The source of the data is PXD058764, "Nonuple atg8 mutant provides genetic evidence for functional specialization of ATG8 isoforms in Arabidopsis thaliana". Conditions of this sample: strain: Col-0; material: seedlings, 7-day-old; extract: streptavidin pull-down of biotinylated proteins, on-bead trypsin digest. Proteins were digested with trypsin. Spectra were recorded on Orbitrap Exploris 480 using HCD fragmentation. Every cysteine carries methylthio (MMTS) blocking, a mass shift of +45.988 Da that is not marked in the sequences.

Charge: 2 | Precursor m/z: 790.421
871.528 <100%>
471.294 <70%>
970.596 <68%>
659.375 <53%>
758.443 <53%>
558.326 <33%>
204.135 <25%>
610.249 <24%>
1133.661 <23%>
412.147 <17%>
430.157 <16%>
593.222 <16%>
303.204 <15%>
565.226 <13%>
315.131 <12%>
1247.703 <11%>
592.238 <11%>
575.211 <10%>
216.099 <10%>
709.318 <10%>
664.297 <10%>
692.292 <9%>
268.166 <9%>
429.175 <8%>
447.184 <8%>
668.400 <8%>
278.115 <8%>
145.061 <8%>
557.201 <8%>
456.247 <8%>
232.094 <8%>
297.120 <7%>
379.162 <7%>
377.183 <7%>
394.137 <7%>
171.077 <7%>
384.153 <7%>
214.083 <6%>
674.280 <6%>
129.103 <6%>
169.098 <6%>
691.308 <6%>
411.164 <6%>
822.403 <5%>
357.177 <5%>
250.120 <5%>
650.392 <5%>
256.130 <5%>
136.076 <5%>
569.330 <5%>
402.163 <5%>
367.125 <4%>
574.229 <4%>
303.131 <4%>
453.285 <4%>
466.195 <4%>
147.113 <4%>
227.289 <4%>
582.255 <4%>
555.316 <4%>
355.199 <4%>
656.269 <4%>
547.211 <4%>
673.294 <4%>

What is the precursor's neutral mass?
Taking the proton mass 1.00728 off the m/z and then multiplying by 2 gives 1578.827 Da.

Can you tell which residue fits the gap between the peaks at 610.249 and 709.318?
A residue mass of 99.068, that of valine (V), matches the observed gap of 99.069.

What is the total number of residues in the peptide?
16 residues in total.

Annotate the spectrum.
y1-H2O = 129.103, imm Y = 136.076, b2 = 145.061, y1 = 147.113, int. PA = 169.098, y2 = 204.135, b3-H2O = 214.083, int. TN = 216.099, b3 = 232.094, int. NY-CO = 250.120, int. SPA = 256.130, int. PAV = 268.166, int. NY = 278.115, int. STN = 303.131, y3 = 303.204, b4-H2O = 315.131, int. SPAV = 355.199, int. TSPA = 357.177, int. NYV = 377.183, int. TNY = 379.162, b5-H2O = 429.175, b5-NH3 = 430.157, b5 = 447.184, int. STNY = 466.195, y5 = 471.294, y6 = 558.326, a6 = 582.255, b6-H2O = 592.238, b6-NH3 = 593.222, b6 = 610.249, y7 = 659.375, b7-H2O = 691.308, b7-NH3 = 692.292, b7 = 709.318, y8 = 758.443, b8 = 822.403, y9 = 871.528, y10 = 970.596, y11 = 1133.661, y12 = 1247.703

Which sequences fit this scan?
{"SGSTNYVLVTSPAVGK": "99%"}

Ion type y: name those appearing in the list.
y1, y2, y3, y5, y6, y7, y8, y9, y10, y11 and y12.